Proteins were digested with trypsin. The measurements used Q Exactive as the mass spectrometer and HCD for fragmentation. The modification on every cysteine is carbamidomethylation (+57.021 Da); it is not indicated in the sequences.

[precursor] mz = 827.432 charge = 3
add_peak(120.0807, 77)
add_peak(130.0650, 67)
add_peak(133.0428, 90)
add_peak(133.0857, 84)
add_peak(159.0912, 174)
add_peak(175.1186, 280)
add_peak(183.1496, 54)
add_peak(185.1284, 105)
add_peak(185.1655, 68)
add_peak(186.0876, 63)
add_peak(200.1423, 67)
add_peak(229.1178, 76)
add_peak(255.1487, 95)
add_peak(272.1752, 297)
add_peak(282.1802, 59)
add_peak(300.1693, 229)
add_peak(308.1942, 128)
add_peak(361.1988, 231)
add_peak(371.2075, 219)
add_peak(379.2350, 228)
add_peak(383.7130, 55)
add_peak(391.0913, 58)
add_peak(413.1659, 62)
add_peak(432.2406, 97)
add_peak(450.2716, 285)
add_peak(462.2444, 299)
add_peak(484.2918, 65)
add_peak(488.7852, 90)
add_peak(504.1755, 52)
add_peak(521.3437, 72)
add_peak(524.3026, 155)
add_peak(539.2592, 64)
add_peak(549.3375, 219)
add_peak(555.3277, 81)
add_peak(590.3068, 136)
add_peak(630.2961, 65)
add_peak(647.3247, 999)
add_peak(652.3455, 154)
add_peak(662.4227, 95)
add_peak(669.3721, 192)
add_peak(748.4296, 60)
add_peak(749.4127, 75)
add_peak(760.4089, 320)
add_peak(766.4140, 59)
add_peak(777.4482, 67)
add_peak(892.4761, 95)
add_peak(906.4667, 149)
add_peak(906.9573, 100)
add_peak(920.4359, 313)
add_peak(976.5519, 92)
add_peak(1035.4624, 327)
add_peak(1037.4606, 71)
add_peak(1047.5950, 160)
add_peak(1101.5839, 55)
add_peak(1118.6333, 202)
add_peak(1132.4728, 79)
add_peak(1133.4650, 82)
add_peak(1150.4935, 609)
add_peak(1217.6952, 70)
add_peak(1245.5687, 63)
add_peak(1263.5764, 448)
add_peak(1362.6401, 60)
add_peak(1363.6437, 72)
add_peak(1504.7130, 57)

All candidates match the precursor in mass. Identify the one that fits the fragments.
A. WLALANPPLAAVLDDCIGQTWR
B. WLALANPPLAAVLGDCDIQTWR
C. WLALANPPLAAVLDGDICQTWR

Answer A: WLALANPPLAAVLDDCIGQTWR. How many b and y ions match? 23 for A, 19 for B and 20 for C.

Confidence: high, 99%
Marked peaks: 133.0428 is imm(C(cam)) | 159.0912 is imm(W) | 175.1186 is y1 | 185.1284 is int. LA | 186.0876 is int. AN | 229.1178 is int. LD | 272.1752 is a2 | 282.1802 is int. PLA | 300.1693 is b2 | 308.1942 is int. PPL | 361.1988 is y2 | 371.2075 is b3 | 379.2350 is int. PPLA | 391.0913 is int. DDC | 450.2716 is int. PPLAA | 462.2444 is y3 | 484.2918 is b4 | 504.1755 is int. LDDC | 549.3375 is int. PPLAAV | 555.3277 is b5 | 590.3068 is y4 | 630.2961 is y5-NH3 | 647.3247 is y5 | 652.3455 is b6-NH3 | 669.3721 is b6 | 760.4089 is y6 | 766.4140 is b7 | 906.4667 is y16²⁺ | 920.4359 is y7 | 976.5519 is b9 | 1035.4624 is y8 | 1047.5950 is b10 | 1118.6333 is b11 | 1132.4728 is y9-H2O | 1133.4650 is y9-NH3 | 1150.4935 is y9 | 1217.6952 is b12 | 1245.5687 is y10-H2O | 1263.5764 is y10 | 1362.6401 is y11 | 1363.6437 is y11+i | 1504.7130 is y13